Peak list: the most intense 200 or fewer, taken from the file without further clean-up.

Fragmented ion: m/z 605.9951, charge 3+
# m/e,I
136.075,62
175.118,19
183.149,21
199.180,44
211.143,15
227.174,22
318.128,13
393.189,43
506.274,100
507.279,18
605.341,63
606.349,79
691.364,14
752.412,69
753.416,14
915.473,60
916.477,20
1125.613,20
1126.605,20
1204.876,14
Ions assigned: 175.12 y1 +R, 393.19 y3 +MS, 506.27 y4 +I, 752.41 y6 +FV, 915.47 y7 +Y, 1125.61 y9 +PL, 227.17 b2 +II, 691.36 b6, 199.18 a2, 183.15 internal PL-CO, 211.14 internal PL, 318.13 internal TTD, 136.08 imm(Y), 507.28 y4 M+1, 753.42 y6 M+1, 916.48 y7 M+1
Peptide call: IITTDFPLYFVIMSR (0.99)
Modified residues: none
Share of listed intensity explained: 76%
Bond coverage: 7 of 14
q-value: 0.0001
Taxon: Mus musculus
Precursor neutral mass: 1814.963 Da
Order not fixed by the main ion series: T3-F6, P7-L8, F10-V11, M13-S14

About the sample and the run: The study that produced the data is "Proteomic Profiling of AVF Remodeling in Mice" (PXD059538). The sample derives from Mus musculus. Cleaved with trypsin. Spectra from Q Exactive HF.